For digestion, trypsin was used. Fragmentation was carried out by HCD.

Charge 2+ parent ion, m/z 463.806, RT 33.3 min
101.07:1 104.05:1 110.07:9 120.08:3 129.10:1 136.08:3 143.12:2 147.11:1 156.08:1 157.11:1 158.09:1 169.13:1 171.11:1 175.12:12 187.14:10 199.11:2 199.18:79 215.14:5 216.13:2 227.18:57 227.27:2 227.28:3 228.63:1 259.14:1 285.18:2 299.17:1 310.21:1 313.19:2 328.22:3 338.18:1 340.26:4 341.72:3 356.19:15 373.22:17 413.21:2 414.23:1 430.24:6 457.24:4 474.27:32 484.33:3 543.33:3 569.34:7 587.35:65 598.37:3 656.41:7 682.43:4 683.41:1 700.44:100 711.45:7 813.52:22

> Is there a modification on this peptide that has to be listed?
The answer is no.

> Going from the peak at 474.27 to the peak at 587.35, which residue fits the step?
Gap of 113.08 observed, consistent with residue mass 113.08 for leucine or isoleucine (L/I).

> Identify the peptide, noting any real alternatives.
ILILTPTR 0.99

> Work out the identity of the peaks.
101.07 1 none
104.05 1 none
110.07 9 none
120.08 3 none
129.10 1 none
136.08 3 none
143.12 2 none
147.11 1 none
156.08 1 none
157.11 1 y1-H2O
158.09 1 y1-NH3
169.13 1 none
171.11 1 internal TP-CO
175.12 12 y1
187.14 10 internal LT-CO
199.11 2 internal TP
199.18 79 a2
215.14 5 internal LT
216.13 2 none
227.18 57 b2
227.27 2 none
227.28 3 none
228.63 1 y4-H2O²⁺
259.14 1 y2-NH3
285.18 2 y5-H2O²⁺
299.17 1 none
310.21 1 internal ILT-H2O
313.19 2 none
328.22 3 internal ILT
338.18 1 none
340.26 4 b3
341.72 3 y6-H2O²⁺
356.19 15 y3-NH3
373.22 17 y3
413.21 2 none
414.23 1 none
430.24 6 none
457.24 4 y4-NH3
474.27 32 y4
484.33 3 none
543.33 3 none
569.34 7 y5-H2O
587.35 65 y5
598.37 3 none
656.41 7 none
682.43 4 y6-H2O
683.41 1 y6-NH3
700.44 100 y6
711.45 7 none
813.52 22 y7

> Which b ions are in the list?
b2 and b3.